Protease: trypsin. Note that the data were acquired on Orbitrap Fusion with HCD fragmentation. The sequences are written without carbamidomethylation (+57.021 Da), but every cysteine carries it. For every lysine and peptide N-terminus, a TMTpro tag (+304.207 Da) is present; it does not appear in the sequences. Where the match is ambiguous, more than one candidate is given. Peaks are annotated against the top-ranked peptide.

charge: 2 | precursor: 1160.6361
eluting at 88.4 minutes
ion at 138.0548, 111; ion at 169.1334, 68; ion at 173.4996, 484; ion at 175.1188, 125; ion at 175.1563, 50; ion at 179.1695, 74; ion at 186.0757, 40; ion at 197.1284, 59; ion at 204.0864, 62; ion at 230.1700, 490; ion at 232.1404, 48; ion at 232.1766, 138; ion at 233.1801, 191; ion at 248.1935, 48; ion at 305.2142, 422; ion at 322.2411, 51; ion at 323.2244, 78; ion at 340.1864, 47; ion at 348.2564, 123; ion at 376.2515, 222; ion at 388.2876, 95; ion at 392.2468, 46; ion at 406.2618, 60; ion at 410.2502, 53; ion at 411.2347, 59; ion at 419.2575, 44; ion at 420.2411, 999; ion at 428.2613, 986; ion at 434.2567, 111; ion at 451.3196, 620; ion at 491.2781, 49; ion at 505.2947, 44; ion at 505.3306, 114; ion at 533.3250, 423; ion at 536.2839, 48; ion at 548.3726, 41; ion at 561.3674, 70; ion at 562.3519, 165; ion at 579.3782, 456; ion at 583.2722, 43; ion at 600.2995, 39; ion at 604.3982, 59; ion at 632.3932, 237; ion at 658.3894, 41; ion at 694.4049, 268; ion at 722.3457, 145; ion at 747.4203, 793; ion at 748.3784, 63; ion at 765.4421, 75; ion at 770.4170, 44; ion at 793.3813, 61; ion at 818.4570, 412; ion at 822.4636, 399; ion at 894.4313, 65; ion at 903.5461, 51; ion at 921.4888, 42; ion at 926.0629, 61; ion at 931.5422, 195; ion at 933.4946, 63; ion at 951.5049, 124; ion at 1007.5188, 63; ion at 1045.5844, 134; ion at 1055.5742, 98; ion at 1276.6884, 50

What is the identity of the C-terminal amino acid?
The residue is lysine (K).

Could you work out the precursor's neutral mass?
The calculation (m/z − 1.00728) × 2 returns 2319.258 Da.

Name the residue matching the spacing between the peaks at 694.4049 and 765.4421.
They sit 71.0372 apart, and that matches alanine (A) (residue mass 71.0371).

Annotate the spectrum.
y1 +K 451.32, y2 +Q 579.38, y3 +D 694.40, y4 +A 765.44, y5 +G 822.46, y6 +E 951.50, b1 +D 420.24, b2 +I 533.33, b3 +V 632.39, b4 +D 747.42, b5 +A 818.46, b6 +L 931.54, b7 +N 1045.58, y2-H2O 561.37, y2-NH3 562.35, y6-H2O 933.49, a1 392.25, a2 505.33, a3 604.40, a6 903.55, int PLE 340.19, int PLEGAD 583.27, intact tag 305.21

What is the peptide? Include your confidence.
DIVDALNNPLEGADQK
Estimated confidence: 0.99
Probable second peptide in the scan: ACADATLSQITNNIDPVGR (2+), giving y1 175.12, y2 232.14, y4 428.26, b2 536.28, b4 722.35, y7 770.42, b5 793.38, b6 894.43, b7 1007.52